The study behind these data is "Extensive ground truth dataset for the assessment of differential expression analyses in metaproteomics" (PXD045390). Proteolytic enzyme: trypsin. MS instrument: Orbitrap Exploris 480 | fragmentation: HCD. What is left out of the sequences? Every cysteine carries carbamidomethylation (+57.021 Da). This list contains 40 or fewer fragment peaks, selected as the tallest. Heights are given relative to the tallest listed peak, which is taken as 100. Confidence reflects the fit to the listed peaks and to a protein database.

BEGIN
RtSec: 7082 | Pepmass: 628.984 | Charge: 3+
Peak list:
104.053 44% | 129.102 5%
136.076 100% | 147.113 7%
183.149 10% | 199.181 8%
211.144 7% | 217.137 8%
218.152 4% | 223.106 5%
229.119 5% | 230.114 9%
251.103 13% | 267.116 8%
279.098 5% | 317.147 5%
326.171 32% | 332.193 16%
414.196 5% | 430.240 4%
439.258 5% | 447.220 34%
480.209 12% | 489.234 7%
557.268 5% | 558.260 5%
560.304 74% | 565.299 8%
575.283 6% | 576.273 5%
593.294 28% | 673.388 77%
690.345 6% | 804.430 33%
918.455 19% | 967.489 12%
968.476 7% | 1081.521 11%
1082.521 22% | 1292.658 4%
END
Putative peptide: YSTQLPLDYMILDNAK, toss-up, 50% or YSTQLPLDYMLLDNAK, toss-up, 50%
The I/L forms fit the peaks equally well.
Precursor neutral mass: 1883.930 Da
Peak identities (best match):
104.05 → imm M
129.10 → y1-H2O
136.08 → imm Y
147.11 → y1
183.15 → int(LP-CO)
211.14 → int(LP)
218.15 → y2
223.11 → a2
229.12 → int(LD)
230.11 → int(TQ)
251.10 → b2
279.10 → int(DY)
317.15 → int(STQ)
326.17 → int(PLD)
332.19 → y3
414.20 → int(LDNA)
439.26 → int(LPLD)
447.22 → y4
480.21 → b4
489.23 → int(PLDY)
560.30 → y5
565.30 → a5
575.28 → b5-H2O
593.29 → b5
673.39 → y6
690.35 → b6
804.43 → y7
918.46 → b8
967.49 → y8
1081.52 → b9
1082.52 → y9
1292.66 → y11